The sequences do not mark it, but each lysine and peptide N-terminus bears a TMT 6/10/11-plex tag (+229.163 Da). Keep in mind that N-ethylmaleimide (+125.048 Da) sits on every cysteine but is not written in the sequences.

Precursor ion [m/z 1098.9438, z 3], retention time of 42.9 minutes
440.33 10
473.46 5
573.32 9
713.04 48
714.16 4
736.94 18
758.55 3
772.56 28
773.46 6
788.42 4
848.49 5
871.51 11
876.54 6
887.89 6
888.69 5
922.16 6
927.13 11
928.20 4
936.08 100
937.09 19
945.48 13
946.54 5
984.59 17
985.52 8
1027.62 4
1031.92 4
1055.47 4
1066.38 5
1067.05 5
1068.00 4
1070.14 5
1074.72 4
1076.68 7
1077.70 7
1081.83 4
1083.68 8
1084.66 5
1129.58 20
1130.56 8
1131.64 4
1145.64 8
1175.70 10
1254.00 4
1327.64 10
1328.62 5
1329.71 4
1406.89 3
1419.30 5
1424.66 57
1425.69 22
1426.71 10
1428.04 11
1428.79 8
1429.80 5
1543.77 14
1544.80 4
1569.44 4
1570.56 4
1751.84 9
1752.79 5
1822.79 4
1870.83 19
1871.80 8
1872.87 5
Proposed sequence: EQTTVKPTEAPTEPPTPSPPPTIPPAR
ID confidence: probable, 90%
PTMs: only the fixed ones | Molecular formula: C142[13C]8H242N34[15N]2O46 | Bond coverage: 11 of 26 | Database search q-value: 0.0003 | Precursor neutral mass: 3293.810 Da
Marked peaks:
mz,ion
440.33,y4+
573.32,b6++
713.04,y14++
736.94,b9++
772.56,b10++
788.42,b5+
848.49,y8+
871.51,b12++
876.54,y17++
927.13,b13-H2O++
936.08,b13++
945.48,y9+
946.54,y9+ 13C
984.59,b14++
1083.68,b16++
1129.58,y11+
1130.56,y11+ 13C
1145.64,b6+
1175.70,b18++
1254.00,y22++
1327.64,y13+
1328.62,y13+ 13C
1419.30,b23-H2O++
1424.66,y14+
1425.69,y14+ 13C
1428.04,b23++
1543.77,b10+
1544.80,b10+ 13C
1751.84,y17+
1752.79,y17+ 13C
1822.79,y18+
1870.83,b13+
1871.80,b13+ 13C

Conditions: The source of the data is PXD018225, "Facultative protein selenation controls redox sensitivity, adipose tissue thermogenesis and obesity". Taxonomy: Mus musculus. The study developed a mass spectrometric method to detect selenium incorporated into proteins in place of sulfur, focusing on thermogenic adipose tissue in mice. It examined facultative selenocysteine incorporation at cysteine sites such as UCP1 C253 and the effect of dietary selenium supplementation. Digest: trypsin. Fragmentation: CID; instrument: LTQ Orbitrap Velos. MS2 resolution: low (0.5 m/z tolerance).